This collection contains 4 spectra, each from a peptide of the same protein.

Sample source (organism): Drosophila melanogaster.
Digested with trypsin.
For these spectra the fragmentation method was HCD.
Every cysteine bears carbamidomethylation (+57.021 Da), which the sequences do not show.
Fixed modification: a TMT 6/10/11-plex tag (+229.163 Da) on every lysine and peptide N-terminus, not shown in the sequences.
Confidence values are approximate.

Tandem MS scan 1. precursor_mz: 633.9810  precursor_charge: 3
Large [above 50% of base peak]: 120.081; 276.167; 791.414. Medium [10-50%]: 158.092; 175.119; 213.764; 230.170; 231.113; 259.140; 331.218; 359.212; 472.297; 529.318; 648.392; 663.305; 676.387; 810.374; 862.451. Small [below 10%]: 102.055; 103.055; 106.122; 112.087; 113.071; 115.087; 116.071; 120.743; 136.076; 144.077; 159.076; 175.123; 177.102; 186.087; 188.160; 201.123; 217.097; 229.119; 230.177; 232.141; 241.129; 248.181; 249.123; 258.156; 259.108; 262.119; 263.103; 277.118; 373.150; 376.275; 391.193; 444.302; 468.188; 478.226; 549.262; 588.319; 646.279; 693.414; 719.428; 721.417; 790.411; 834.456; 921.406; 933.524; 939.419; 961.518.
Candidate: ELGFDAVEFNASDTR 99%
Explained peaks: 175.119 y1; 276.167 y2; 391.193 y3; 478.226 y4; 549.262 y5; 663.305 y6; 810.374 y7; 939.419 y8; 359.212 b1; 472.297 b2; 529.318 b3; 676.387 b4; 791.414 b5; 862.451 b6; 961.518 b7; 158.092 y1-NH3; 258.156 y2-H2O; 259.140 y2-NH3; 646.279 y6-NH3; 921.406 y8-H2O; 331.218 a1; 444.302 a2; 648.392 a4; 834.456 a6; 933.524 a7; 159.076 internal-AS; 186.087 internal-NA; 201.123 internal-VE-CO; 229.119 internal-VE; 249.123 internal-EF-CO; 259.108 internal-EF-H2O; 262.119 internal-FN; 263.103 internal-FD; 277.118 internal-EF; 102.055 Imm-E; 112.087 Imm-R-NH3; 120.081 Imm-F; 230.170 intact tag

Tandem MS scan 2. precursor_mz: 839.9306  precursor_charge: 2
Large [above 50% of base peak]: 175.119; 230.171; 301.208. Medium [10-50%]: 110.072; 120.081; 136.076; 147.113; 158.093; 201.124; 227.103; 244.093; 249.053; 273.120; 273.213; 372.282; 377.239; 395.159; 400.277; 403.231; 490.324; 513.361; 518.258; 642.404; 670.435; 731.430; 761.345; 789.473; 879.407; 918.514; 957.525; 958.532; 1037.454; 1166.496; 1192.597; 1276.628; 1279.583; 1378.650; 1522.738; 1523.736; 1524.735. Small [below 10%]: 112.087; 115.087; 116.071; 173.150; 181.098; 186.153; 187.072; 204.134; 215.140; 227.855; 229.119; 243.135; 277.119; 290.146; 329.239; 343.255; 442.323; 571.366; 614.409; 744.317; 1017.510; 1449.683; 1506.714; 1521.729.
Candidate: AVLEFENEDIDR 99%
Explained peaks: 175.119 y1; 290.146 y2; 403.231 y3; 518.258 y4; 761.345 y6; 1037.454 y8; 1166.496 y9; 1279.583 y10; 1378.650 y11; 301.208 b1; 400.277 b2; 513.361 b3; 642.404 b4; 789.473 b5; 918.514 b6; 1276.628 b9; 158.093 y1-NH3; 273.120 y2-NH3; 744.317 y6-NH3; 273.213 a1; 372.282 a2; 614.409 a4; 201.124 internal-DI-CO; 215.140 internal-LE-CO; 229.119 internal-DI; 243.135 internal-LE; 244.093 internal-EN; 277.119 internal-EF; 112.087 Imm-R-NH3; 120.081 Imm-F; 230.171 intact tag

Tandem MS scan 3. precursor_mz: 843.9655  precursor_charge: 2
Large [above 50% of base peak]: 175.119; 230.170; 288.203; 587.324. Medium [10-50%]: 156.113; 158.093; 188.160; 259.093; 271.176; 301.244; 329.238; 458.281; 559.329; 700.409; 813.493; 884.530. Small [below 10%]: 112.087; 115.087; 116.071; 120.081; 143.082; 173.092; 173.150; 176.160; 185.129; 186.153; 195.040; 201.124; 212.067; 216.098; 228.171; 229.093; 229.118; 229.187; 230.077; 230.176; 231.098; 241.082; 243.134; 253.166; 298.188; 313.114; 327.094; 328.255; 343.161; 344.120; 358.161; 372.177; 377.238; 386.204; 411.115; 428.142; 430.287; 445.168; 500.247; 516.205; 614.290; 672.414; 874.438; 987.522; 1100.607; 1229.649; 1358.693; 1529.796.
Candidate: VEEIIAATNNDIR 99%
Explained peaks: 175.119 y1; 288.203 y2; 874.438 y8; 987.522 y9; 1100.607 y10; 1229.649 y11; 1358.693 y12; 329.238 b1; 458.281 b2; 587.324 b3; 700.409 b4; 813.493 b5; 884.530 b6; 158.093 y1-NH3; 271.176 y2-NH3; 386.204 y3-NH3; 500.247 y4-NH3; 614.290 y5-NH3; 301.244 a1; 430.287 a2; 559.329 a3; 672.414 a4; 115.087 internal-AA-CO; 143.082 internal-AA; 173.092 internal-AT; 185.129 internal-IA; 201.124 internal-DI-CO; 216.098 internal-TN; 229.093 internal-NN; 229.118 internal-DI; 230.077 internal-ND; 231.098 internal-EE-CO; 241.082 internal-EE-H2O; 243.134 internal-EI; 259.093 internal-EE; 343.161 internal-NDI; 344.120 internal-NND; 372.177 internal-EEI; 445.168 internal-TNND; 112.087 Imm-R-NH3; 230.170 intact tag

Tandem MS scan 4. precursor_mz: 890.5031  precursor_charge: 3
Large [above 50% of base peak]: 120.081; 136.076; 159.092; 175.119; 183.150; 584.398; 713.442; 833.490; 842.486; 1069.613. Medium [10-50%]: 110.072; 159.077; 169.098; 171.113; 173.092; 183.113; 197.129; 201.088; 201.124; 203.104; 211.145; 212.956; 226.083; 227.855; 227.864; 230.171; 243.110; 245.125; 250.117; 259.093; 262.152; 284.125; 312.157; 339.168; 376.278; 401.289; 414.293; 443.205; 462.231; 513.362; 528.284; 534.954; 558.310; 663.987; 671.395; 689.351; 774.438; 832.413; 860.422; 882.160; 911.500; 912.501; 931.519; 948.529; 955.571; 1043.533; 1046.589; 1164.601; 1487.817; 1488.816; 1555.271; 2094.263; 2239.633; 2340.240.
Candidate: LAVAEELNIPILSEDGLFDLIR 99%
Explained peaks: 175.119 y1; 401.289 y3; 833.490 y7; 1164.601 y10; 1487.817 y13; 414.293 b2; 513.362 b3; 584.398 b4; 713.442 b5; 842.486 b6; 955.571 b7; 1069.613 b8; 120.081 Imm-F; 230.171 intact tag; 1488.816 y13 isotope

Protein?
Replication factor C subunit 1 (Gnf1, P35600).

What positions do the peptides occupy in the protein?
AVLEFENEDIDR (116-127), LAVAEELNIPILSEDGLFDLIR (289-310), ELGFDAVEFNASDTR (503-517), VEEIIAATNNDIR (635-647).

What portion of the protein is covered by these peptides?
They cover 62 of 986 residues (6%).